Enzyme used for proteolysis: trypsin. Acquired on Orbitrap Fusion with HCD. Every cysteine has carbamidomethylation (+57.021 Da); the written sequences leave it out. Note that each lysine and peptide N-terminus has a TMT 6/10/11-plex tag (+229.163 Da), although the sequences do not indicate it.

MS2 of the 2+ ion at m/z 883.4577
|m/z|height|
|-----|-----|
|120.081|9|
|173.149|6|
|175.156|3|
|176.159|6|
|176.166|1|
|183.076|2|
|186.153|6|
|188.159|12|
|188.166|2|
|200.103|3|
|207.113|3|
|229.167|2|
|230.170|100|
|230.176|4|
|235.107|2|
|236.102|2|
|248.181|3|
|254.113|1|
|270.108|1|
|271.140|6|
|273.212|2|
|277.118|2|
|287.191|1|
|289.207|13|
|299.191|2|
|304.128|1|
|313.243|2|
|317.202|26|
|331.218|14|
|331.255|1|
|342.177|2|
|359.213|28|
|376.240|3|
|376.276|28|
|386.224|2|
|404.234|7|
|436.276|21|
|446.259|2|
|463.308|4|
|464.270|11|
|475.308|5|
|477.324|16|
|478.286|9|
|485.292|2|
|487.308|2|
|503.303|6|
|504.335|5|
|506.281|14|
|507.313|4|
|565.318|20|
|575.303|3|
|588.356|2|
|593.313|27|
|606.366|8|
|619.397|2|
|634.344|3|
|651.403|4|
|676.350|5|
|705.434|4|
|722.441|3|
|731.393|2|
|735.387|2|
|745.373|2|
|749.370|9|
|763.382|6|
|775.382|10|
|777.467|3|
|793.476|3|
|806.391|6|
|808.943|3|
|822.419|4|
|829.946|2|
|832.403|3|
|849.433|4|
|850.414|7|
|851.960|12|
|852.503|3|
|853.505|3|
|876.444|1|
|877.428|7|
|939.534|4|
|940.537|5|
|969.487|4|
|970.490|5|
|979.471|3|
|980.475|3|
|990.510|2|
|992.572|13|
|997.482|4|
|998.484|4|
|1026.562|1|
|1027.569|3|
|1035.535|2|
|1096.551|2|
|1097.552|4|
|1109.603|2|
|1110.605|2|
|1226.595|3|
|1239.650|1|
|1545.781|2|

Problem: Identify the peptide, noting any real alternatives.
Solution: SFEM(ox)SSFVETK
Posterior probability: 99%

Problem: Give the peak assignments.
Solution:
230.17  tag ion
376.28  y1
593.31  b3
317.20  b1
436.28  a2
565.32  a3
477.32  y2
289.21  a1
464.27  b2
120.08  imm F
606.37  y3
850.41  b6-CH4SO
763.38  b5-CH4SO
676.35  b4-CH4SO
998.48  b7-CH4SO isotope
939.53  y6
997.48  b7-CH4SO
705.43  y4
852.50  y5
575.30  b3-H2O
588.36  y3-H2O
1096.55  b8-CH4SO
1110.61  y8-CH4SO isotope
446.26  b2-H2O
1109.60  y8-CH4SO
1026.56  y7

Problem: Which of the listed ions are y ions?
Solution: y1, y2, y3, y4, y5, y6 and y7.

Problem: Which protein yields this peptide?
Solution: 1-phosphatidylinositol 4,5-bisphosphate phosphodiesterase beta-1 (Plcb1, P10687), residues 564 to 574.

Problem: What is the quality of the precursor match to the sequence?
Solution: Error in ppm: -0.1 (calculated m/z 883.4578).

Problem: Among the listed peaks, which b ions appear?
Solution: b1, b2 and b3.